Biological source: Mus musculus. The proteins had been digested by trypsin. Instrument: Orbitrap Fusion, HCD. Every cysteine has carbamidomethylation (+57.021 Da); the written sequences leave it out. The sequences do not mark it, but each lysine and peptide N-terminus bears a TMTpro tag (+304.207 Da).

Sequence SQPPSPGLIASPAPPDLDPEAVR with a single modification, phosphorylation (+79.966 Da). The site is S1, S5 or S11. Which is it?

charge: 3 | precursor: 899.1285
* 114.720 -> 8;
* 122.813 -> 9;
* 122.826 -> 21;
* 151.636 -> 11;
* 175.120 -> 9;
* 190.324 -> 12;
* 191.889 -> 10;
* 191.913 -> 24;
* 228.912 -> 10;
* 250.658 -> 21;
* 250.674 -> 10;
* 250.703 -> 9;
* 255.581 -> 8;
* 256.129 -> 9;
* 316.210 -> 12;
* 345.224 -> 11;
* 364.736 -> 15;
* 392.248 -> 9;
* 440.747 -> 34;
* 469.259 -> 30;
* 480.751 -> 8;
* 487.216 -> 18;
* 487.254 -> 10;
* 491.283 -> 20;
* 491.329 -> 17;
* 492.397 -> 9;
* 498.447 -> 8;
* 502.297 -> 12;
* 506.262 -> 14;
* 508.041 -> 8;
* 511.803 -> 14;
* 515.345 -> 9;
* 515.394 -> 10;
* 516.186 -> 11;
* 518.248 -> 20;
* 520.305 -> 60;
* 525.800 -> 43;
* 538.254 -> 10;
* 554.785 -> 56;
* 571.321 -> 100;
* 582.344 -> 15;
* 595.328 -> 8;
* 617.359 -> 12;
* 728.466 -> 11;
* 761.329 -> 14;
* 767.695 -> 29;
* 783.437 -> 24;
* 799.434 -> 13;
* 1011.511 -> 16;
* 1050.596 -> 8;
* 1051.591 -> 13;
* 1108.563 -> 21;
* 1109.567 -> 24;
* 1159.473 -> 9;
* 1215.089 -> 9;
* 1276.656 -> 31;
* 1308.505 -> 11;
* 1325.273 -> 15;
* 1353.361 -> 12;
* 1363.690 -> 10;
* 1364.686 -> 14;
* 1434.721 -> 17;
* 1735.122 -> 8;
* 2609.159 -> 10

S5 is the site: SQPPS(ph)PGLIASPAPPDLDPEAVR. S5 fits b_1 at 392.248, b_2 at 520.305 and b_3 at 617.359; the alternative, S1, fails to. The evidence from y_13 at 1363.690 and y_14 at 1434.721 fits S5 and not S11.

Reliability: very high
Assigned peaks: 175.120 is y_1, 345.224 is y_3, 571.321 is y_5, 799.434 is y_7, 1011.511 is y_9, 506.262 is y_9++, 1108.563 is y_10, 554.785 is y_10++, 1276.656 is y_12, 1363.690 is y_13, 1434.721 is y_14, 392.248 is b_1, 520.305 is b_2, 617.359 is b_3, 502.297 is b_2-H2O, 783.437 is b_5-H3PO4, 1050.596 is b_8-H3PO4, 256.129 is int(ASP), 516.186 is int(PPS(ph)PG), 538.254 is int(PPDLD), 1109.567 is y_10 isotope, 1364.686 is y_13 isotope